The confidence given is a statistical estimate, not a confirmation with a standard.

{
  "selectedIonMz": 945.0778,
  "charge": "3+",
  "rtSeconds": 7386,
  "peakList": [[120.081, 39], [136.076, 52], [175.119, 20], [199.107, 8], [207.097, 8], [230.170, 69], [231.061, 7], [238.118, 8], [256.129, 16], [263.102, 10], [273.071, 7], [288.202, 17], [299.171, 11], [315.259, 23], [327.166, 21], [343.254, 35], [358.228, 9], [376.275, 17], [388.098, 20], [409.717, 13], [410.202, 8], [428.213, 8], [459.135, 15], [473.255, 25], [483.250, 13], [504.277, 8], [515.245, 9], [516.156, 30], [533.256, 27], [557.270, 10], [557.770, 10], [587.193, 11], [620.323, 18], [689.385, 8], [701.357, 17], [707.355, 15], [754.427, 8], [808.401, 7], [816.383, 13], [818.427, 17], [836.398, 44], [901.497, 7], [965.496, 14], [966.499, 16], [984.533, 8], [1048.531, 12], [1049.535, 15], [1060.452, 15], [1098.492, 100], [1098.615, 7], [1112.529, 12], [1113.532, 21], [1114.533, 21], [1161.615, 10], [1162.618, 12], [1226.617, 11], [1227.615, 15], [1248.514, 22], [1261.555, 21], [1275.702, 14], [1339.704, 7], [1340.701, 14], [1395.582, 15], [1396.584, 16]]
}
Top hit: [+229.1629]-QDFSEFDYIFGM[+15.9949]DEDNMSELR (leaning); or [+229.1629]-QDFSEFDYIFGMDEDNM[+15.9949]SELR (doubtful)
Too few site-determining ions to place the modification firmly.
Source protein: Low molecular weight phosphotyrosine protein phosphatase 1 (primo-1, P82890); Residues: 76-96; Taxon: Drosophila melanogaster
Fragment ions for the first candidate:
b7: 1098.492
intact tag: 230.170
Imm-Y: 136.076
b5: 836.398
Imm-F: 120.081
b2: 473.255
y11-CH4SO: 1248.514
b8: 1261.555
y1: 175.119
b3: 620.323
y2: 288.202
y12-CH4SO isotope: 1396.584
b4: 707.355
y12-CH4SO: 1395.582
b1: 358.228
y4: 504.277
a5: 808.401

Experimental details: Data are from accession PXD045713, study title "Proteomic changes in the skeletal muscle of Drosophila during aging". Organism(s): Drosophila melanogaster. Recorded for this sample: run type: fraction series; strain: w1118; material: thorax (skeletal muscle), male; mixed conditions: age 1 week and 8 weeks; fraction: 8. For digestion, trypsin was used. Which instrument and fragmentation? Orbitrap Fusion and HCD.